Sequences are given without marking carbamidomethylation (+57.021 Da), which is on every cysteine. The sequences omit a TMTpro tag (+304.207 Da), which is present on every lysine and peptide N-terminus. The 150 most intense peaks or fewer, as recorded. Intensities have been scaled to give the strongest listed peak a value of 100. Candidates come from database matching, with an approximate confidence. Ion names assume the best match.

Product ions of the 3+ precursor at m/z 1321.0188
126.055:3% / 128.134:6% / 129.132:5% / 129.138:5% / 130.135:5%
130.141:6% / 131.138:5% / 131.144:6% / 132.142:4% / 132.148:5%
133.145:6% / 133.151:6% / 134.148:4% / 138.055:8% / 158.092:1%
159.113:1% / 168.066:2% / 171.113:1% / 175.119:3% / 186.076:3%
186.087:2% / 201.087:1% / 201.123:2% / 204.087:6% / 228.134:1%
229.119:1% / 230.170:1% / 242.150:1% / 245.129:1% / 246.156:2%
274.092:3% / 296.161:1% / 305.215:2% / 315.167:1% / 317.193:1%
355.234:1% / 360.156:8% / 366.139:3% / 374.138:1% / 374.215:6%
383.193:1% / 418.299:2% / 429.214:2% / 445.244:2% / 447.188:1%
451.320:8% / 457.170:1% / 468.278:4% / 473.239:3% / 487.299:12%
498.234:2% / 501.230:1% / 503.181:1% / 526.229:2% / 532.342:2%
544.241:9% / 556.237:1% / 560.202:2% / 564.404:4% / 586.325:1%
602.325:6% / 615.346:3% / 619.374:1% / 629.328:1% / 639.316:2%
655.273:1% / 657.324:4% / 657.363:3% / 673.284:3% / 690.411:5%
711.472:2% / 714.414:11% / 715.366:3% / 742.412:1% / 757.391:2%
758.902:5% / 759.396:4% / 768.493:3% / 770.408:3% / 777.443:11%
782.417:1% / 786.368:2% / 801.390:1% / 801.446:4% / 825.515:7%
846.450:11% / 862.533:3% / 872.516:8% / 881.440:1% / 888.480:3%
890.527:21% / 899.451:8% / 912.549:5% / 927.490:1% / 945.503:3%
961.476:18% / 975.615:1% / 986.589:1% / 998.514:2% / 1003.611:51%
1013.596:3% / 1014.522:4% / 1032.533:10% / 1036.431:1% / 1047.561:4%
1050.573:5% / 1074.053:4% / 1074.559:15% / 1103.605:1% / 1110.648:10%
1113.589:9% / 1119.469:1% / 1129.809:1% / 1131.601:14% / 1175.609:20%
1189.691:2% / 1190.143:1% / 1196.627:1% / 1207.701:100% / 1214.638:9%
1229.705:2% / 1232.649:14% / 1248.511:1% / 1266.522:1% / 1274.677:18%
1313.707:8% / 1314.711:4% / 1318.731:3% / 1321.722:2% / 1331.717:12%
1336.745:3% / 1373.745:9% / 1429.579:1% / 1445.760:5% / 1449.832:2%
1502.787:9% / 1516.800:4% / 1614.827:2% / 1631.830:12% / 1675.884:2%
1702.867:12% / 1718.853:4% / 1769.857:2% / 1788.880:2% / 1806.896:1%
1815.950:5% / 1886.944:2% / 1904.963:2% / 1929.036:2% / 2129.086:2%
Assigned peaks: y(1) 175.12, y(2) 246.16, y(3) 317.19, y(4) 374.22, y(5) 487.30, y(6) 602.33, y(8) 846.45, y(9) 961.48, y(10) 1074.56, y(11) 1175.61, y(12) 1274.68, y(13) 1373.75, y(14) 1502.79, y(16) 1702.87, y(17) 1815.95, y(18) 1929.04, b(1) 468.28, b(2) 615.35, b(3) 714.41, b(4) 801.45, b(5) 888.48, b(6) 945.50, b(7) 1032.53, b(8) 1131.60, b(9) 1232.65, b(10) 1331.72, b(11) 1445.76, b(12) 1516.80, b(13) 1631.83, b(14) 1718.85, b(16) 1904.96, y(1)-NH3 158.09, y(12)-NH3 2+ 629.33, b(6)-H2O 927.49, b(7)-H2O 1014.52, b(8)-H2O 1113.59, b(9)-H2O 1214.64, b(10)-H2O 1313.71, b(16)-H2O 1886.94, b(18)-NH3 2129.09, a(8) 1103.61, int. LG 171.11, int. NA 186.09, int. AE 201.09, int. VT 201.12, int. VQ 228.13, int. EV 229.12, int. QL 242.15, int. TVN 315.17, int. QLL 355.23, int. LDM 360.16, intact tag 305.22, tag reporter 128.13, tag reporter 129.13, tag reporter 129.14, tag reporter 130.14, tag reporter 130.14, tag reporter 131.14, tag reporter 131.14, tag reporter 132.14, tag reporter 132.15, tag reporter 133.15, tag reporter 133.15, tag reporter 134.15, b(10)-H2O isotope 1314.71
Top candidate: YFVSSGSVTVNADSSVQLLAEEVVTLDMLDLGAAR (99%)
Molecular formula: C167[13C]7H283N41[15N]2O59S
Precursor error: -0.4 ppm
Explained intensity: 48%
Bonds covered: 31 of 34
Neutral mass: 3960.035 Da
Residues whose order the peaks leave open: S15-V16, A20-E21, M28-L29

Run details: Source organism: Rattus norvegicus. The sample: material: hippocampus; time: aged (70 weeks old at start); tmt mix: ethanol gavage and water gavage rats; fraction: 2. Protein digestion was performed with trypsin. The instrument used was Q Exactive HF.